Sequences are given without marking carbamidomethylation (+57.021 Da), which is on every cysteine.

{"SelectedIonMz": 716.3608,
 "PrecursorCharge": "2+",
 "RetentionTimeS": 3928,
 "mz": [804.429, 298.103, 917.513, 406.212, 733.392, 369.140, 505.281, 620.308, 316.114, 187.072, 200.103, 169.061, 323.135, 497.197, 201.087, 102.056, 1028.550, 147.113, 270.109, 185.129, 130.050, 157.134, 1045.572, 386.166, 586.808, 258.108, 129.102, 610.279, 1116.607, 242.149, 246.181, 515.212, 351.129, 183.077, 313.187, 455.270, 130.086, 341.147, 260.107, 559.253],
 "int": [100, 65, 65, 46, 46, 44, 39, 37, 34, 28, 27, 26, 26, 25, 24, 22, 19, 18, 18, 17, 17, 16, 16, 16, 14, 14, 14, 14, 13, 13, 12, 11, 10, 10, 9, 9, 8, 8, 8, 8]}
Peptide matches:
#1 EGEAQLALDVCVK, 99%
Modifications: only the fixed ones
Calculated mass: 1430.7075 Da
Error: -0.3 ppm
Backbone bonds with an ion: 11 of 12
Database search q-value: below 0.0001
Organism: Paracoccus denitrificans
Matched peaks:
804.43	y7
298.10	b3-18
917.51	y8
406.21	y3
733.39	y6
369.14	b4-18
505.28	y4
620.31	y5
316.11	b3
187.07	b2
200.10	int(AQ)
169.06	b2-18
497.20	b5-18
201.09	int(EA)
102.06	a1
1028.55	y9-17
147.11	y1
185.13	int(LA)
157.13	int(LA-28)
1045.57	y9
386.17	int(GEAQ)
258.11	int(GEA)
129.10	y1-18
610.28	b6-18
1116.61	y10
242.15	int(QL)
246.18	y2
515.21	b5
183.08	int(EA-18)
313.19	int(AQL)
130.09	y1-17
260.11	int(VC)

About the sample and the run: Biological source: Paracoccus denitrificans PD1222. The peptides come from proteins digested with trypsin. Acquisition instrument: Q Exactive.